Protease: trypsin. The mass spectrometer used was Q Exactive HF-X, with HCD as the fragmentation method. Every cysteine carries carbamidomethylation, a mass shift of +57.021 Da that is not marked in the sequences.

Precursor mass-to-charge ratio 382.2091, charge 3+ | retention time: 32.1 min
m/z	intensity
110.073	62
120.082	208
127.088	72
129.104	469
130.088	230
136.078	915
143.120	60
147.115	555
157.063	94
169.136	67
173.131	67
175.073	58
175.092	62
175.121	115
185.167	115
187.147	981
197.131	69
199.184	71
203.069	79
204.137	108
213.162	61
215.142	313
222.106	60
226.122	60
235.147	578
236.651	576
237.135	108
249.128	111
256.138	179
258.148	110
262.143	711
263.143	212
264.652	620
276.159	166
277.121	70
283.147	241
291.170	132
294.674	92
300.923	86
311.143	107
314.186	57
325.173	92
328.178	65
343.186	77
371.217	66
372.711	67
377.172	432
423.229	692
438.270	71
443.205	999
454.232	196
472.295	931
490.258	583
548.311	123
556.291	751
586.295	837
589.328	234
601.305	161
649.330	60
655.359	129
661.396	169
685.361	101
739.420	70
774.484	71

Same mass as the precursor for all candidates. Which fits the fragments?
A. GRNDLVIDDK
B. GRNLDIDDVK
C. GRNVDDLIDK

Pick A, GRNDLVIDDK. In terms of matched b and y ions, the counts are 10 for A, 4 for B and 3 for C.

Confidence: confident
Peaks accounted for: b4 443.21, b5 556.29, y2 262.14, y4 490.26, y1 147.12, y1-H2O 129.10, y3 377.17, y5 589.33, y1-NH3 130.09, b6 655.36, b3 328.18, b4(2+) 222.11